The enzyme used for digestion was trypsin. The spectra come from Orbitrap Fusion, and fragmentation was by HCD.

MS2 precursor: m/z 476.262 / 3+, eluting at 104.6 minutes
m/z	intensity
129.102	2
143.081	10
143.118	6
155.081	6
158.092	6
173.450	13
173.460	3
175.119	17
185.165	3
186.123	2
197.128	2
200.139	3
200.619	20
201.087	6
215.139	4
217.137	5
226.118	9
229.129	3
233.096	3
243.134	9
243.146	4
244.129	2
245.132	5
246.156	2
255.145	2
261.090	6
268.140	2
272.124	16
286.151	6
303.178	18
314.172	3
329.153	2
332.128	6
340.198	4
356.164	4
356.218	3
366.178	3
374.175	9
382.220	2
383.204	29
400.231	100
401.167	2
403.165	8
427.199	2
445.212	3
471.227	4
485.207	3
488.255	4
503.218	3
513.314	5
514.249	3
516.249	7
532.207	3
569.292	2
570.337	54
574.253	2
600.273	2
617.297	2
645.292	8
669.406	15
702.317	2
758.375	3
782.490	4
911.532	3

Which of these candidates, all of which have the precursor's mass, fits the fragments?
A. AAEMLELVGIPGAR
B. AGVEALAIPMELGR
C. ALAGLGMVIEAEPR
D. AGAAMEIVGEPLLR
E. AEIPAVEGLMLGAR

Choice A (AAEMLELVGIPGAR).

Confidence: almost certain
Peak labels: 175.119 y1 +R | 246.156 y2 +A | 303.178 y3 +G | 400.231 y4 +P | 200.619 y4++ | 513.314 y5 +I | 570.337 y6 +G | 669.406 y7 +V | 782.490 y8 +L | 911.532 y9 +E | 143.081 b2 +AA | 272.124 b3 +E | 403.165 b4 +M | 516.249 b5 +L | 645.292 b6 +E | 758.375 b7 +L | 158.092 y1-NH3 | 229.129 y2-NH3 | 286.151 y3-NH3 | 382.220 y4-H2O | 383.204 y4-NH3 | 244.129 a3 | 488.255 a5 | 617.297 a6 | 155.081 int. PG | 201.087 int. AE | 215.139 int. LE-CO | 217.137 int. ML-CO | 226.118 int. PGA | 233.096 int. EM-CO | 243.134 int. LE | 245.132 int. ML | 261.090 int. EM | 332.128 int. AEM | 356.164 int. EML-H2O | 356.218 int. LEL | 374.175 int. EML | 445.212 int. AEML | 503.218 int. EMLE